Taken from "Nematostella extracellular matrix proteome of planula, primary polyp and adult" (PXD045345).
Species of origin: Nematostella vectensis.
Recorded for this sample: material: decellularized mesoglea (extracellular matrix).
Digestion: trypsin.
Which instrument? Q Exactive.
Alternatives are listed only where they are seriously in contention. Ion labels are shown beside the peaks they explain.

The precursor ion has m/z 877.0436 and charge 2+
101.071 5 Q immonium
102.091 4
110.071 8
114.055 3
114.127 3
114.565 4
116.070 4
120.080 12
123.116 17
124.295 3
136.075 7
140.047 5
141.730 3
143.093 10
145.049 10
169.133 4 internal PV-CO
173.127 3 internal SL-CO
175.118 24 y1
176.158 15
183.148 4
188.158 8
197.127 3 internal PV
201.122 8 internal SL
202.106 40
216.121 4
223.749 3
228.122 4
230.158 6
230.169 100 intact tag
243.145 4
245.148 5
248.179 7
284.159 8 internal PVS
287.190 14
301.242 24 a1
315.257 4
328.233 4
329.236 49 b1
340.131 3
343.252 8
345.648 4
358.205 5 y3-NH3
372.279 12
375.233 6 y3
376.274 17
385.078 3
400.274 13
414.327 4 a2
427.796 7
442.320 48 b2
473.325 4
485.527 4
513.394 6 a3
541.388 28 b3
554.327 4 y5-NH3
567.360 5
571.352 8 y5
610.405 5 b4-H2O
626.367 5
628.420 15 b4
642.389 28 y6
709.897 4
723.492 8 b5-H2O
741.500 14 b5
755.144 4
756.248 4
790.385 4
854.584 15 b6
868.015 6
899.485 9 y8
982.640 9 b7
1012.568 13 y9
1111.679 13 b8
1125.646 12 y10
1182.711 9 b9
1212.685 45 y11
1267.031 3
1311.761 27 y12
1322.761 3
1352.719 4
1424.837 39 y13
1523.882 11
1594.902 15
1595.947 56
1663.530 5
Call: [TMT6plex]-VLVSLLQEAPVSIR
Confidence: 0.99
Runners-up: none close
Monoisotopic mass: 1752.0712 Da
Share of listed intensity explained: 59%
Source protein: PDZ domain-containing protein (NEMVEDRAFT_v1g242338, A7S2A1)
Position in protein: 844-857
Species: Nematostella vectensis
Neutral mass: 1752.073 Da